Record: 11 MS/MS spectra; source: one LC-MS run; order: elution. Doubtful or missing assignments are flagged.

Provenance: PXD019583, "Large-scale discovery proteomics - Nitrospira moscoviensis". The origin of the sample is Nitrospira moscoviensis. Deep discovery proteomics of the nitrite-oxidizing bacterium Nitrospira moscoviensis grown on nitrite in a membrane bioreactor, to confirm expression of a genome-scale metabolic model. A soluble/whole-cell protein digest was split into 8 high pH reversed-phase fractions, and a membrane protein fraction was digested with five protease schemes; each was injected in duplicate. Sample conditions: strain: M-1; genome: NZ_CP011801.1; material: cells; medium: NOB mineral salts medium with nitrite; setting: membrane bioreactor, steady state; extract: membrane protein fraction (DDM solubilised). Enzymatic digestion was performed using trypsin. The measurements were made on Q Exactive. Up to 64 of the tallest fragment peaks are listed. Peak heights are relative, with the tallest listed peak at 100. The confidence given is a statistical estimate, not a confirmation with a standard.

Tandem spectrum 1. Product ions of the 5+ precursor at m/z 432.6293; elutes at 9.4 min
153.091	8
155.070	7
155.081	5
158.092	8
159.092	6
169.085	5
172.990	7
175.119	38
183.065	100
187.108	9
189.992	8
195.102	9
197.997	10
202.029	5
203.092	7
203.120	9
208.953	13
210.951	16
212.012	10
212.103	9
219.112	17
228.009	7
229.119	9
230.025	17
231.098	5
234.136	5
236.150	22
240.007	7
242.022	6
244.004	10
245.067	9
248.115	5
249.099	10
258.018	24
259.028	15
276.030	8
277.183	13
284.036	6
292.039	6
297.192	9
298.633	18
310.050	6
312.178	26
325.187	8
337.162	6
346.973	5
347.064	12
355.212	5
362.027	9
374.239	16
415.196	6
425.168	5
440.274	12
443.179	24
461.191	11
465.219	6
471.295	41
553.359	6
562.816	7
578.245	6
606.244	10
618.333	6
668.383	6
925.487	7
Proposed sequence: AQHQAQELQAKQEDLKHR via the M+1 peak
Estimated confidence: high, 98%
Modified residues: none
Organism: Nitrospira moscoviensis
Ion assignments: 158.092 y1-NH3+; 169.085 b3++; 175.119 y1+; 277.183 y4++; 312.178 y2+; 337.162 b3+; 440.274 y3+; 465.219 b4+; 553.359 y4+; 562.816 y9++; 618.333 y10-NH3++; 668.383 y5+; 925.487 y7+

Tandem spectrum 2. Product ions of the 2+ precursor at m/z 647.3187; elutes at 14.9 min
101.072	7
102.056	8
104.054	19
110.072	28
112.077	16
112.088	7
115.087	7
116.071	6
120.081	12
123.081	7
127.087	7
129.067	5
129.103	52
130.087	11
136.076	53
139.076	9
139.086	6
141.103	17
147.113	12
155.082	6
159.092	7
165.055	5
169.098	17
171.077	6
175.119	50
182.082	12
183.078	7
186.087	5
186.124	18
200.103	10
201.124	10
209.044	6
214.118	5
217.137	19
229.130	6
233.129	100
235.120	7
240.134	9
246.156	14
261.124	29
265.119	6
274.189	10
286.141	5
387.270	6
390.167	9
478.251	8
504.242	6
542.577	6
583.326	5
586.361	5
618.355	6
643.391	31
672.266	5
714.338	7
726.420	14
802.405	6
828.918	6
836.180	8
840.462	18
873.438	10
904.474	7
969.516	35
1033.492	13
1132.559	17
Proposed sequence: PYENM(+15.99)GAQLVR
Estimated confidence: high, 99%
Modified residues: oxidation on M5
Error: +3.5 ppm
Organism: Nitrospira moscoviensis
Ion assignments: 101.072 imm. Q; 102.056 imm. E; 104.054 imm. M; 112.088 imm. R-NH3; 136.076 imm. Y; 175.119 y1+; 233.129 a2+; 261.124 b2+; 274.189 y2+; 387.270 y3+; 390.167 b3+; 586.361 y5+; 643.391 y6+; 904.474 y8+; 969.516 y9-CH4SO+

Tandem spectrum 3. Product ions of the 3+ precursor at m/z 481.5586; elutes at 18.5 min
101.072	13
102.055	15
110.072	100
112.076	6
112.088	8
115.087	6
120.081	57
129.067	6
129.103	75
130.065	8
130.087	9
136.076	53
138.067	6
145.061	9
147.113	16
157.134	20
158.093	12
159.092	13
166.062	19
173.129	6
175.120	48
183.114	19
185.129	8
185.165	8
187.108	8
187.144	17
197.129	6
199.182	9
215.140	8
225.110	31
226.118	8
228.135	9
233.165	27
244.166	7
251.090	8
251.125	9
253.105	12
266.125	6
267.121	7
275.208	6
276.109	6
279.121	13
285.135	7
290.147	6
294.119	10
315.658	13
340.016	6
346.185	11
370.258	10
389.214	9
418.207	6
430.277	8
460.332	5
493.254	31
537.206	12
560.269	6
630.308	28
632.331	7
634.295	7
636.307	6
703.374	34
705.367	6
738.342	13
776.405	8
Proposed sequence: (+27.99)-HQAGDYIHFNGR
Estimated confidence: fairly high, 90%
Modified residues: formylation on the N-terminus
Error: +3.6 ppm
Organism: Nitrospira moscoviensis
Ion assignments: 101.072 imm. Q; 110.072 imm. H; 112.088 imm. R-NH3; 120.081 imm. F; 129.067 internal AG; 136.076 imm. Y; 138.067 a1+; 158.093 y1-NH3+; 166.062 b1+; 175.120 y1+; 266.125 a2+; 276.109 b2-H2O+; 285.135 internal HF; 294.119 b2+; 315.658 y5++; 346.185 y3+; 493.254 y4+; 537.206 b5+; 630.308 y5+

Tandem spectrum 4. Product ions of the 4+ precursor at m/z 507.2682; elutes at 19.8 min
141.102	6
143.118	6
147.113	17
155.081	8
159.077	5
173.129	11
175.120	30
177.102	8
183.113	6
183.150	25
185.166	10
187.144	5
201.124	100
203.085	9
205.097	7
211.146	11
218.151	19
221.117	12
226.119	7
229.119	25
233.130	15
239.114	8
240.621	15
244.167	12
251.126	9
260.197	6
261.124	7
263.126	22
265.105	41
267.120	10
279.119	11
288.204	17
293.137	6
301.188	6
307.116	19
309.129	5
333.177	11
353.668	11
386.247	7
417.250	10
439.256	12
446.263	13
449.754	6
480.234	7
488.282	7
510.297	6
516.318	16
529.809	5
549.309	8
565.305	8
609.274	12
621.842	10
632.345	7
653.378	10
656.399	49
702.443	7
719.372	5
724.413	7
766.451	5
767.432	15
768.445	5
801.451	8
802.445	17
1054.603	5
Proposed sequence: LPYKVVEADNGDAHVELR via the M+1 peak
Estimated confidence: high, 98%
Modified residues: none
Organism: Nitrospira moscoviensis
Ion assignments: 175.120 y1+; 183.150 a2+; 211.146 b2+; 288.204 y2+; 301.188 b5++; 417.250 y3+; 516.318 y4+; 565.305 b10++; 653.378 y5+; 724.413 y6+

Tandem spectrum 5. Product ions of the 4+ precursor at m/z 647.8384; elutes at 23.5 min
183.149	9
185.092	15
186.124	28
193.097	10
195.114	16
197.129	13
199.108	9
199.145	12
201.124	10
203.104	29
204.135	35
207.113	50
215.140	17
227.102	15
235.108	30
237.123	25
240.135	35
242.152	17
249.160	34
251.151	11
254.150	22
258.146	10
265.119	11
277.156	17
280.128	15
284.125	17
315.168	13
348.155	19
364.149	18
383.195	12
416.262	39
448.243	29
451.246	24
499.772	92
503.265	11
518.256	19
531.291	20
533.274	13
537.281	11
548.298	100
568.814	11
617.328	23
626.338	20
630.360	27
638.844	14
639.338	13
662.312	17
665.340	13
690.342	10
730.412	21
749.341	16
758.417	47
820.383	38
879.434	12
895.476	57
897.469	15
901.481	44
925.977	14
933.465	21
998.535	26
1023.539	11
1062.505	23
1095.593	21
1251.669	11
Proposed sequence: not identified

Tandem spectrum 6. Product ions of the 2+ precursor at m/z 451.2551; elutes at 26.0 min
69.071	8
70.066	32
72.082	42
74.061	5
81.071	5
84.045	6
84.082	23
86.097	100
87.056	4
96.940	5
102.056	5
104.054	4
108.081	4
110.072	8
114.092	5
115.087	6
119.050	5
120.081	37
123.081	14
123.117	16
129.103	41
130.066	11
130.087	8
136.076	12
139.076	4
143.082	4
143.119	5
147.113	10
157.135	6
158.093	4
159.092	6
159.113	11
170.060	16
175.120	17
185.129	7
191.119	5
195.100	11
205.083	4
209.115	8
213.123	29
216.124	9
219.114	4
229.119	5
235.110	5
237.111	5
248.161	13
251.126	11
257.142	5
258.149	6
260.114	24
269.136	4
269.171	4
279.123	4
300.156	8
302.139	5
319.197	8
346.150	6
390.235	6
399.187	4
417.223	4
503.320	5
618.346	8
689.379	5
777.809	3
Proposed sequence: (+27.99)-LAADLAATK
Estimated confidence: fairly high, 90%
Modified residues: formylation on the N-terminus
Error: +4.4 ppm
Organism: Nitrospira moscoviensis
Ion assignments: 74.061 imm. T; 84.082 imm. K-NH3; 86.097 imm. L/I; 114.092 a1+; 129.103 y1-H2O+; 130.087 y1-NH3+; 147.113 y1+; 185.129 a2+; 213.123 b2+; 248.161 y2+; 300.156 internal ADL; 319.197 y3+; 390.235 y4+; 399.187 b4+; 503.320 y5+; 618.346 y6+; 689.379 y7+

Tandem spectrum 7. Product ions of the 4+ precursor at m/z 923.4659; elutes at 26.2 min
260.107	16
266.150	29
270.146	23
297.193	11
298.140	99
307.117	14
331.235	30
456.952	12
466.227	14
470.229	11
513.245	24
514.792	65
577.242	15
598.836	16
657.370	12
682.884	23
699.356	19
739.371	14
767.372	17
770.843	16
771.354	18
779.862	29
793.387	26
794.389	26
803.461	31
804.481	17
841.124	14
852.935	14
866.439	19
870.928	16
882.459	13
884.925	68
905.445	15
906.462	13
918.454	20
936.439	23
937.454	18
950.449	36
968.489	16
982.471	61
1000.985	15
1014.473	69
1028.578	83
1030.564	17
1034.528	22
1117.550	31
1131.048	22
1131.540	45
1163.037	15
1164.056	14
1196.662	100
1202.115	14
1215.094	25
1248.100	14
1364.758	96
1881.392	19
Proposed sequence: TM(+15.99)RGDRFQFTGASSPLMQPAEPAPAPQSSQAVLAK via the M+2 peak
Estimated confidence: fairly high, 90%
Modified residues: oxidation on M2
Organism: Nitrospira moscoviensis
Ion assignments: 260.107 internal MQ; 266.150 internal PAP; 298.140 internal PAE; 331.235 y3+; 513.245 b5-CH4SO+; 514.792 y10++; 577.242 b5+; 598.836 y12++; 682.884 y14++; 771.354 b14-NH3++; 779.862 b14++; 803.461 y8+; 884.925 b16++; 918.454 p-H2O++++; 950.449 b17++; 1014.473 b18++; 1028.578 y10+; 1163.037 b21++; 1196.662 y12+; 1364.758 y14+

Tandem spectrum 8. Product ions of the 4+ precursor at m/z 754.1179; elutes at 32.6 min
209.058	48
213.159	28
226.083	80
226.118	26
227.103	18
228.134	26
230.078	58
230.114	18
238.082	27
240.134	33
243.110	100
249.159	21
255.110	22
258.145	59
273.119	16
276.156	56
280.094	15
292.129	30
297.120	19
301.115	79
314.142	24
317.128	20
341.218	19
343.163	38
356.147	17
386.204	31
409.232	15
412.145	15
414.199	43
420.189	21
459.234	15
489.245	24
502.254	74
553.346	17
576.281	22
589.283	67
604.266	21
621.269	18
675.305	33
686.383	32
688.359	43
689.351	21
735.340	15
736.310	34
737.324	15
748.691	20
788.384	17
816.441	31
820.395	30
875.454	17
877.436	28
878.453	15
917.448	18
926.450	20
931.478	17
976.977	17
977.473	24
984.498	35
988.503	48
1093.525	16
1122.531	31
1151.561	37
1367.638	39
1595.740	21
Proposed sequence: NQADNLIYQTEKNISEYGDKVSPEEK via the M+1 peak
Estimated confidence: fairly high, 85%
Next best: NQADN(+0.98)LIYQTEKNISEYGDKVSPEEK - very low, 10%
A deamidated peptide is hard to tell from a heavier isotope of the unmodified one.
Modified residues: none
Organism: Nitrospira moscoviensis
Ion assignments (top candidate): 226.083 b2-NH3+; 227.103 internal PE; 228.134 internal NL; 230.078 internal DN; 230.114 internal QT; 243.110 b2+; 258.145 y2-H2O+; 276.156 y2+; 292.129 internal YQ; 297.120 b3-NH3+; 301.115 internal ADN; 314.142 b3+; 341.218 internal NLI; 343.163 internal DNL; 356.147 internal PEE; 412.145 b4-NH3+; 414.199 internal ADNL; 502.254 y4+; 576.281 y10++; 589.283 y5+; 675.305 y12-H2O++; 688.359 y6+; 748.691 y19+++; 816.441 y7+; 917.448 y16-H2O++; 926.450 y16++; 931.478 y8+; 976.977 y17++; 977.473 y17++ isotope; 988.503 y9+; 1122.531 y19++; 1151.561 y10+; 1367.638 y12+

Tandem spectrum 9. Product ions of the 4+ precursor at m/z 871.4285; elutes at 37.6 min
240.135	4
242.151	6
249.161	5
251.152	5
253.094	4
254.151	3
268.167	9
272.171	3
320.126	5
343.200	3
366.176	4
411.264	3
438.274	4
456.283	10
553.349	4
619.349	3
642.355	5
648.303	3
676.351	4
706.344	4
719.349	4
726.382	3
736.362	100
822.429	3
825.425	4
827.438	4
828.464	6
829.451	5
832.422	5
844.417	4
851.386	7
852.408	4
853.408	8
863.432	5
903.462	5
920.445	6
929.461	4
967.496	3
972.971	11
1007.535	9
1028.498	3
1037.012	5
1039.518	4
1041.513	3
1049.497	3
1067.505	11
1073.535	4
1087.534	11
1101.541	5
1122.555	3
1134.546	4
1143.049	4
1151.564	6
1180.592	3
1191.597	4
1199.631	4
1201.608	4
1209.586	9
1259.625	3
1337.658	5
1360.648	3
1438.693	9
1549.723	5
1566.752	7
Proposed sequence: DVKLYEDGFIQTQSDGLSRLDIHDPWFMR via the M+1 peak
Estimated confidence: high, 98%
Modified residues: none
Organism: Nitrospira moscoviensis
Ion assignments: 242.151 internal IQ; 251.152 internal IH; 253.094 internal HD; 320.126 internal DGF; 343.200 b3+; 438.274 b4-H2O+; 456.283 b4+; 619.349 b5+; 719.349 y5-NH3+; 736.362 y5+; 851.386 y6+; 863.432 b7+; 920.445 b8+; 929.461 y15++; 972.971 y16++; 1028.498 y17-NH3++; 1037.012 y17++; 1039.518 a9+; 1049.497 b9-H2O+; 1067.505 b9+; 1087.534 y18++; 1101.541 y8+; 1143.049 y19-NH3++; 1151.564 y19++; 1180.592 b10+

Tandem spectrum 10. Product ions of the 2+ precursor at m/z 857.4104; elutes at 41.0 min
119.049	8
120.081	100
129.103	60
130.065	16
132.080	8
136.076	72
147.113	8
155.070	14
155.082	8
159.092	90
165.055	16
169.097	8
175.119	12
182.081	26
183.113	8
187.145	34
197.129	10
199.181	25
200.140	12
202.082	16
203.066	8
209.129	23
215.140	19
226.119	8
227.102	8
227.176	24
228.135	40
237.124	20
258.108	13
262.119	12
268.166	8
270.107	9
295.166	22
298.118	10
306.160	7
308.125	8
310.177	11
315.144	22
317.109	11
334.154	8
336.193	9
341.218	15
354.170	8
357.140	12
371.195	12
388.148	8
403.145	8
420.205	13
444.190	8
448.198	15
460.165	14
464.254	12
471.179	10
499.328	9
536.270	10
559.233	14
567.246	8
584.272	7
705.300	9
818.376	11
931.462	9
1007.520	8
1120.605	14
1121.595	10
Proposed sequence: GGFWQELLNSDATLY
Estimated confidence: fairly high, 90%
Modified residues: none
Error: +1.0 ppm
Organism: Nitrospira moscoviensis
Ion assignments: 120.081 imm. F; 136.076 imm. Y; 159.092 imm. W; 182.081 y1+; 262.119 b3+; 295.166 y2+; 317.109 internal NSD; 341.218 internal LLN; 371.195 internal QEL; 388.148 internal NSDA; 420.205 a4+; 444.190 internal WQE; 448.198 b4+; 559.233 b5-NH3+; 705.300 b6+; 818.376 b7+; 931.462 b8+

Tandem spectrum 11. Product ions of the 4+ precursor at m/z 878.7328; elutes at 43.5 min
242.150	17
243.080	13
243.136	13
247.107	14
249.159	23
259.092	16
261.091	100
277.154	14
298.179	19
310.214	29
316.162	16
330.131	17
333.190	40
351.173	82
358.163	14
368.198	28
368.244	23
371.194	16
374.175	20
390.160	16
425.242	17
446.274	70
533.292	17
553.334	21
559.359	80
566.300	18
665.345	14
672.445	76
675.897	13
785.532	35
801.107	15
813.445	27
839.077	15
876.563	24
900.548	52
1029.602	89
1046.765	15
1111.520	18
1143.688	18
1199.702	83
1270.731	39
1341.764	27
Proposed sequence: EMLPLVDKPLIQ(+0.98)YTVEEAVAAGIEDIIIITGR via the M+1 peak
Estimated confidence: low, 60%
Next best: EMLPLVDKPLIQYTVEEAVAAGIEDIIIITGR via the M+2 peak - very low, 30%
A deamidated peptide is hard to tell from a heavier isotope of the unmodified one.
Organism: Nitrospira moscoviensis
Ion assignments (top candidate): 242.150 internal AVA; 243.080 b2-H2O+; 243.136 internal IQ(+0.98); 259.092 internal EE; 261.091 b2+; 310.214 internal PLV; 316.162 y3-NH3+; 330.131 internal EEA; 333.190 y3+; 358.163 internal VEE; 371.194 internal EAVA; 374.175 b3+; 425.242 internal PLVD; 446.274 y4+; 553.334 internal PLVDK; 559.359 y5+; 566.300 b5-H2O+; 672.445 y6+; 785.532 y7+; 900.548 y8+; 1029.602 y9+; 1199.702 y11+; 1270.731 y12+; 1341.764 y13+